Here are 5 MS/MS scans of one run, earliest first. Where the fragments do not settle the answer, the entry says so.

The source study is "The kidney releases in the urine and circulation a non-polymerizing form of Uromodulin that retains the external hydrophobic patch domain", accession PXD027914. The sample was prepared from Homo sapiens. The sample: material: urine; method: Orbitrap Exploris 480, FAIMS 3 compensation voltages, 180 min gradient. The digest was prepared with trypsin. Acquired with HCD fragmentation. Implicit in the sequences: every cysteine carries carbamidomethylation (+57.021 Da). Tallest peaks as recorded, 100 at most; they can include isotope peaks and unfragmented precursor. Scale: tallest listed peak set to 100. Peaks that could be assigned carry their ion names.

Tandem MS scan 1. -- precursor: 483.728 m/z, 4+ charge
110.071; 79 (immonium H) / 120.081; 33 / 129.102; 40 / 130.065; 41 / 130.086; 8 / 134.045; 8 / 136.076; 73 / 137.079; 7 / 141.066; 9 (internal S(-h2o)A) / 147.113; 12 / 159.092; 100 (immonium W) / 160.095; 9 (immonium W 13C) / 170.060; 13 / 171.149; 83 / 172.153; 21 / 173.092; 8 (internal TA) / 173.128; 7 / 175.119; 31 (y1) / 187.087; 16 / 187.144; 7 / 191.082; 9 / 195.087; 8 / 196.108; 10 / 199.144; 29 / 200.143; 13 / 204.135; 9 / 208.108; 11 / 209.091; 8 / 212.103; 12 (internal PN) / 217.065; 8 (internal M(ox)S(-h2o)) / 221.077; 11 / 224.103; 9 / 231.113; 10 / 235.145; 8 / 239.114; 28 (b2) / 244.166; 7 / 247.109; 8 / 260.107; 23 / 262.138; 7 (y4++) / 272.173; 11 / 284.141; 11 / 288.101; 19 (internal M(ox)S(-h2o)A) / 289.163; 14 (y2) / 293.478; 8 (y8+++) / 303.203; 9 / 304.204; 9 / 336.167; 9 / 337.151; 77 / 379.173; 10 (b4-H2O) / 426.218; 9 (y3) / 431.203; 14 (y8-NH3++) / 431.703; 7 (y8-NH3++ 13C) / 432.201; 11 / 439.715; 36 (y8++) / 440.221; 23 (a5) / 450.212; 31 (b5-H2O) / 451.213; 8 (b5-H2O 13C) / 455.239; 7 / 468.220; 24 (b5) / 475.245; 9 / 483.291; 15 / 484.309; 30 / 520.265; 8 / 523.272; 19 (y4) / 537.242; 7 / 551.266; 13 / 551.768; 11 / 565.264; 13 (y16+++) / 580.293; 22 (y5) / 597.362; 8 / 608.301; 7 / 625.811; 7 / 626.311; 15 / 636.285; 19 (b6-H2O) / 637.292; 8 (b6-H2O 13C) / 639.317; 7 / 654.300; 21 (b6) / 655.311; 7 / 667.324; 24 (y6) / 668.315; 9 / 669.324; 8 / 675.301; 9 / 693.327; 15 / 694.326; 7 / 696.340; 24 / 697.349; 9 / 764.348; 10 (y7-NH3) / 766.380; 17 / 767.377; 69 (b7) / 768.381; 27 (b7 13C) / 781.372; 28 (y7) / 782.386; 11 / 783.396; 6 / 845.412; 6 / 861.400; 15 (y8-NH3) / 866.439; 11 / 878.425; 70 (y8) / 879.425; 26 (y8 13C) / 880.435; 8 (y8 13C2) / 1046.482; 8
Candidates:
1. HTASAWLM(ox)S(-h2o)APNSGPHNR (0.85)
Explained intensity: 47%
Species: Homo sapiens
Neutral mass: 1930.883 Da
Residues whose order the peaks leave open: H1-T2, A3-A5, M8-A10

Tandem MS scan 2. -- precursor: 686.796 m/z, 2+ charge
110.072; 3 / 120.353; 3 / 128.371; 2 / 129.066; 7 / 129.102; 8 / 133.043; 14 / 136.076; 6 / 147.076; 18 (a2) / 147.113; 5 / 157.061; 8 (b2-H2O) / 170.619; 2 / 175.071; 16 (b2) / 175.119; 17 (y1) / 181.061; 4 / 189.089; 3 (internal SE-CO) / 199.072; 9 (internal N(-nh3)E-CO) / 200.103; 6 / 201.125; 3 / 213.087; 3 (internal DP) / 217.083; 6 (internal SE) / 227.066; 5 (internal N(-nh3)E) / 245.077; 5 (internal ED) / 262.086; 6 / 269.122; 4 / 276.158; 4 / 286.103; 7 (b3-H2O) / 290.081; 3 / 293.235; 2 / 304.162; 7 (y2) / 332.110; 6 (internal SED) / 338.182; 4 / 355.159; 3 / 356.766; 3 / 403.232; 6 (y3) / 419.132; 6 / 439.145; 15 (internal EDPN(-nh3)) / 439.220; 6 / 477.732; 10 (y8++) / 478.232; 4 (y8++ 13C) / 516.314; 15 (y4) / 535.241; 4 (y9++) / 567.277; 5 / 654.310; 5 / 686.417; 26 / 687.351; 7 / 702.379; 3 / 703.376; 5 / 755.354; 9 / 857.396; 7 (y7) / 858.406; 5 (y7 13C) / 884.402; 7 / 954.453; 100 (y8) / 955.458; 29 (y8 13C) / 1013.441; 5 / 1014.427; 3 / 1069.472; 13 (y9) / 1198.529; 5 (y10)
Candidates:
1. SSEDPN(-nh3)EDIVER (0.70)
Neutral mass: 1371.577 Da

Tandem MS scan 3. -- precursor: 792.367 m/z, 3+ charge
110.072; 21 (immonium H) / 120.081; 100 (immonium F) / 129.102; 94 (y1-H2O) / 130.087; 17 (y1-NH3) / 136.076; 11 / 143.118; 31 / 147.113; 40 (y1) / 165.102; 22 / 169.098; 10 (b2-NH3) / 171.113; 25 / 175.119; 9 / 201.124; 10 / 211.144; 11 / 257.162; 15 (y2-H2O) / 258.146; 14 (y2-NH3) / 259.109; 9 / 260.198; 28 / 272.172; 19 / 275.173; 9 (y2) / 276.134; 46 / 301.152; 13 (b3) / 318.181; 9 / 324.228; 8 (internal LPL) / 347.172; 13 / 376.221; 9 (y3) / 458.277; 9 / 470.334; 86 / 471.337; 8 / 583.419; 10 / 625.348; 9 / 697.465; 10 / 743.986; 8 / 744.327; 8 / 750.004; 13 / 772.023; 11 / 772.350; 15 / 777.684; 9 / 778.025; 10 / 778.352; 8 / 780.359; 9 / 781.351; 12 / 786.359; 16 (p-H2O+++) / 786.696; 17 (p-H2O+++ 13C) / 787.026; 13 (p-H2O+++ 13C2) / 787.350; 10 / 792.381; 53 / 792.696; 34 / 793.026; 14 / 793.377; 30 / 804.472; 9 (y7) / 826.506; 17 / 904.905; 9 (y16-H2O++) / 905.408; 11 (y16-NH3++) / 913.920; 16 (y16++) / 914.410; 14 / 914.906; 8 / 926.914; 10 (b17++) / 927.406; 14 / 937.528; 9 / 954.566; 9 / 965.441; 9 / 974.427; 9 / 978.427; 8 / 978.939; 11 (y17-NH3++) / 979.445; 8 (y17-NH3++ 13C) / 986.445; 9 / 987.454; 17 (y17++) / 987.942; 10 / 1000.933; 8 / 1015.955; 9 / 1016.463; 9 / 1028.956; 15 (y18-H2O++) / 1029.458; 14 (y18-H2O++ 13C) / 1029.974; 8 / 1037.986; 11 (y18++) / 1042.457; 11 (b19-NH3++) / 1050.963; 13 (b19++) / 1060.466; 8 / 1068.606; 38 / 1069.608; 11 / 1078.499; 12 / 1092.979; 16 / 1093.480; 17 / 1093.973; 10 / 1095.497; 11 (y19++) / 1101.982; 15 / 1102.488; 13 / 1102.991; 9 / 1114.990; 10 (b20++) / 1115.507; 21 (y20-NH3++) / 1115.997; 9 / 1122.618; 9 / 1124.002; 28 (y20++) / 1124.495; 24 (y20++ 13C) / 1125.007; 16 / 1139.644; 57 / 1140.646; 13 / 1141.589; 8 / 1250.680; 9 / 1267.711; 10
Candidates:
1. KGDTFSCMVGHEALPLAFTQK plus a calcium ion in place of two protons (+37.947 Da), site not determined (0.90)
Species: Homo sapiens
Neutral mass: 2374.079 Da

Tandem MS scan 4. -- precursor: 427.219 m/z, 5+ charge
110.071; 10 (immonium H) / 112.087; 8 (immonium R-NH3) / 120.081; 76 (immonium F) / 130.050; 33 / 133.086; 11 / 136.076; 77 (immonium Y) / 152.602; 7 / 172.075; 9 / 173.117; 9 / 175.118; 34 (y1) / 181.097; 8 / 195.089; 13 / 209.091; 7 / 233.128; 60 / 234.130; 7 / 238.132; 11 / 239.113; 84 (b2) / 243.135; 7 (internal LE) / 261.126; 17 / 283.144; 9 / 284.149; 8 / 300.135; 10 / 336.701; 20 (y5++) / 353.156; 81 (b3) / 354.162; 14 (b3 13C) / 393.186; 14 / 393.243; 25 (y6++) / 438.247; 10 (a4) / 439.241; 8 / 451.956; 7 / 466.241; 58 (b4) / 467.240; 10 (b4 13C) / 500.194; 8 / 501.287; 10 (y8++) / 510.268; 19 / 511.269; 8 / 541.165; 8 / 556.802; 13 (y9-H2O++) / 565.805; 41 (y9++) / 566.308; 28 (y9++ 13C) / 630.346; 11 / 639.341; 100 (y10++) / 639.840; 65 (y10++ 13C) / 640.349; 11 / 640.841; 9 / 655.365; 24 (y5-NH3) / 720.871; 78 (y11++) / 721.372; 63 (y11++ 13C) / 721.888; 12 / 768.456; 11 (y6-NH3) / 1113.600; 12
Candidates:
1. THNLEPYFES(-h2o)FINNLRR (0.85)
Explained intensity: 73%
Species: Homo sapiens
Neutral mass: 2131.059 Da
Residues whose order the peaks leave open: T1-H2, E5-P6, S10-F11, N13-R16

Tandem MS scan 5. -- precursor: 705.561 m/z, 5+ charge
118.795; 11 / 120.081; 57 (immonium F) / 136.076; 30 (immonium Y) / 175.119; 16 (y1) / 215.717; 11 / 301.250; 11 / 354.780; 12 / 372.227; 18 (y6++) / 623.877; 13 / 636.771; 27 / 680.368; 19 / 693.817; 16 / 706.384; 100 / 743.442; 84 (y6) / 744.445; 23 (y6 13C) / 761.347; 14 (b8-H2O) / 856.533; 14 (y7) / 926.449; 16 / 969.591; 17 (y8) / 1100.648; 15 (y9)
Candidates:
1. YTGN(deam)ASALFILPDQDKMEEVEAMLLPETLKR (0.30)
2. YTGNASALFILPDQDKMEEVEAMLLPETLKR isolated at M+1 (0.20)
3. YTGNASALFILPDQ(deam)DKMEEVEAMLLPETLKR (0.05)
The extra dalton could be deamidation or an isotope peak.
Neutral mass: 3522.769 Da